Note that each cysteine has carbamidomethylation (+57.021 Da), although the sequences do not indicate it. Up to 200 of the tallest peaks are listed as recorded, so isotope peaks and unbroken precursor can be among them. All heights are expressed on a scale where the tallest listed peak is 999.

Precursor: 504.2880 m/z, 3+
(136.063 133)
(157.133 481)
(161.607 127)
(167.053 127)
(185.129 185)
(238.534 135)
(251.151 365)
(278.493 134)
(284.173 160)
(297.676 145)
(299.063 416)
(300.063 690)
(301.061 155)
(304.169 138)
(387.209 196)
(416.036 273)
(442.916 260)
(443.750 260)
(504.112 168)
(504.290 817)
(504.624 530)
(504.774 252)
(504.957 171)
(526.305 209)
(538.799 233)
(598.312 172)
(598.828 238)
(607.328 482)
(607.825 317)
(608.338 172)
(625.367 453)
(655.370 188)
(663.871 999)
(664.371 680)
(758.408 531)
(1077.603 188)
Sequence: AIIHSHGGIVLEHK (firm, 99%)
Modifications: none | Elemental formula: C68H111N21O18 | Monoisotopic mass: 1509.8416 Da | Matched intensity: 61% | Bond coverage: 7 of 13 | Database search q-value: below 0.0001 | Species: Ferrimicrobium acidiphilum | Neutral mass: 1509.842 Da | Order taken from the database: A1-I2, S5-G8, L11-E12, H13-K14
Fragment ions: 157.133 is a2; 185.129 is b2; 251.151 is IH internal; 284.173 is y2; 387.209 is b8 2+; 442.916 is y12 3+; 443.750 is b9 2+; 504.290 is precursor 3+; 504.624 is precursor 3+ isotope; 504.957 is precursor 3+ 2nd isotope; 526.305 is y4; 538.799 is y10 2+; 607.328 is y11 2+; 607.825 is y11 2+ isotope; 625.367 is y5; 663.871 is y12 2+; 664.371 is y12 2+ isotope

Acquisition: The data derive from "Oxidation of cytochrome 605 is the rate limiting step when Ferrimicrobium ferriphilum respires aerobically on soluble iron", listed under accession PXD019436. The sample analysed here came from Ferrimicrobium acidiphilum DSM 19497. Cells lysed in 1% SDS with sonication, reduced with TCEP, alkylated with iodoacetamide, chloroform-methanol precipitated, trypsin digested, SepPak cleaned, basic reverse phase fractionated into 12 fractions; nano C18 LC on Orbitrap Fusion, DDA HCD. Sample details: strain: DSM 19497; material: cells. Peptides were generated by digestion with trypsin. For these measurements the instrument was Orbitrap Fusion and fragmentation was done by HCD.